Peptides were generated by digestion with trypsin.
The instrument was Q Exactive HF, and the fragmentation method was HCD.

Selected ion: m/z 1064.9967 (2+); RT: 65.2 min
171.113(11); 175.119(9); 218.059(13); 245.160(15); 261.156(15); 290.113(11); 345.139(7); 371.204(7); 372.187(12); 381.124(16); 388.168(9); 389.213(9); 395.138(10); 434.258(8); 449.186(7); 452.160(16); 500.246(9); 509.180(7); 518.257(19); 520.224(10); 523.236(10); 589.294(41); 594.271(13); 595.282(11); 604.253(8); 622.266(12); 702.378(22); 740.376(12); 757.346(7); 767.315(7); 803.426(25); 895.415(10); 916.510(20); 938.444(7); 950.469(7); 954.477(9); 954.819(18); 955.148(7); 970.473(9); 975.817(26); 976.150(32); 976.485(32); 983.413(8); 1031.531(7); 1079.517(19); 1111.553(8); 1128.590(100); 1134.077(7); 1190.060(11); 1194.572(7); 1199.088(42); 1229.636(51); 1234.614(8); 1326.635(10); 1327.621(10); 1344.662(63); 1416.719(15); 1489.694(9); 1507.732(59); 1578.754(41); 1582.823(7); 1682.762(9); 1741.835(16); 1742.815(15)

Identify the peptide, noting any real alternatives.
GIGC[+57.0215]YAYDTPDLTLAEQNK (0.99)

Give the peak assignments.
y2 (261.156), y3 (389.213), y4 (518.257), y5 (589.294), y6 (702.378), y7 (803.426), y8 (916.510), y9 (1031.531), y10 (1128.590), y11 (1229.636), y12 (1344.662), y13 (1507.732), y14 (1578.754), y15 (1741.835), b2 (171.113), b4 (388.168), b6 (622.266), y3-18 (371.204), y3-17 (372.187), y4-18 (500.246), y10-17 (1111.553), b6-18 (604.253), b7-18 (767.315), a6 (594.271), int. GC[+57.0215] (218.059), int. GC[+57.0215]Y (381.124), int. C[+57.0215]YA (395.138), int. GC[+57.0215]YA (452.160)

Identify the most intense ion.
m/z 1128.590 is y10: the last 10 residues (PDLTLAEQNK), charge 1+.

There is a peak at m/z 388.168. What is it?
It is b4 at m/z 388.168: the first 4 residues (GIGC), charge 1+.

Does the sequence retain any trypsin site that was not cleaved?
None were missed.